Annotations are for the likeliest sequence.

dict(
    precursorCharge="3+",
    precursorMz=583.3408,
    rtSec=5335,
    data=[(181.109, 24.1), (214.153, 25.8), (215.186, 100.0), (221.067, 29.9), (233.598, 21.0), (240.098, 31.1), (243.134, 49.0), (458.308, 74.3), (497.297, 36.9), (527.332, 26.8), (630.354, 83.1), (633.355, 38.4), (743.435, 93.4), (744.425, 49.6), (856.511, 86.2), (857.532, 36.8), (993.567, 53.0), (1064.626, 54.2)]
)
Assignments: 743.435: y7, 856.511: y8, 630.354: y6, 458.308: y4, 1064.626: y10, 993.567: y9, 744.425: y14-H2O^2, 243.134: b2, 497.297: y9^2
Rank 1: IEQISIAHLLGDAIVR (90%)
Chemical formula: C78H134N22O23
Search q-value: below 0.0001
Protein match: Ribose-phosphate pyrophosphokinase 1 (prs1, P65239)
Taxon: Streptococcus pneumoniae
Order not fixed by the main ion series: I1-E2, Q3-I6, G11-D12, A13-R16

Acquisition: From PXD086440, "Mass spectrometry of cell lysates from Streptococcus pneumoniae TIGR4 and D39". Organisms in this study: Streptococcus pneumoniae TIGR4 and Streptococcus pneumoniae D39. Cell lysates of Streptococcus pneumoniae strains TIGR4, a TIGR4 prp deletion mutant and D39 were fractionated by size-exclusion chromatography to identify an unknown protease. Protein bands from SDS-PAGE of the collected fractions were excised and identified by LC-MS/MS. The sample: strain: TIGR4; genotype: wild type; material: cell lysate; extract: size-exclusion fractions 4-5, >10 kDa, SDS-PAGE band. Proteolytic enzyme: trypsin. Mass spectrometer: Q Exactive HF.